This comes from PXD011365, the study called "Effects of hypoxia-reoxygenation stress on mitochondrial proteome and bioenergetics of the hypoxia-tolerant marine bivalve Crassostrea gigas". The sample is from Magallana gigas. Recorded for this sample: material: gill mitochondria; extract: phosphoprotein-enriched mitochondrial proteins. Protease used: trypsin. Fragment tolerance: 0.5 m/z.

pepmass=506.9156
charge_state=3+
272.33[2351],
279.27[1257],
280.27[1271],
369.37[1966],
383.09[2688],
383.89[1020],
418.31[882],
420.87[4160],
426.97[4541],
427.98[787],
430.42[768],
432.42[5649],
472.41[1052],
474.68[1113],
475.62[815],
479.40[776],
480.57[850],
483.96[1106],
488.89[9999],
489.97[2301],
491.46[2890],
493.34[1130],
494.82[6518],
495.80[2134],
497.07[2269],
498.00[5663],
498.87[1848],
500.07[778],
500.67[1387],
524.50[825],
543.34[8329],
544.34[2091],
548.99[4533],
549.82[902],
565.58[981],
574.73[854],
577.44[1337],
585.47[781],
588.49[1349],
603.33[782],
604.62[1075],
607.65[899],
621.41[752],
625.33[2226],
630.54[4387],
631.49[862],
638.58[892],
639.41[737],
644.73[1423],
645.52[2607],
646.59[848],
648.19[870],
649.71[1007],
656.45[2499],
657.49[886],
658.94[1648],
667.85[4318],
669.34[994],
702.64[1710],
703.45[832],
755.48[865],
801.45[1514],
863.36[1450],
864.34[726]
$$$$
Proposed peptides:
  VHHDC(+57.02)DVIPDAIK [0.99]
Share of listed intensity explained: 34% | Bonds covered: 4 of 12 | Observed mass: 1517.725 Da | Order not shown by the fragments: V1-D6, P9-A11, I12-K13
Ion assignments:
ion	m/z
y5++	272.33
b11+++	420.87
b7++	432.42
b8++	488.89
y5	543.34
y5 isotope	544.34
b11++	630.54
y6	656.45
y6 isotope	657.49
y7	755.48
b7	863.36
b7 isotope	864.34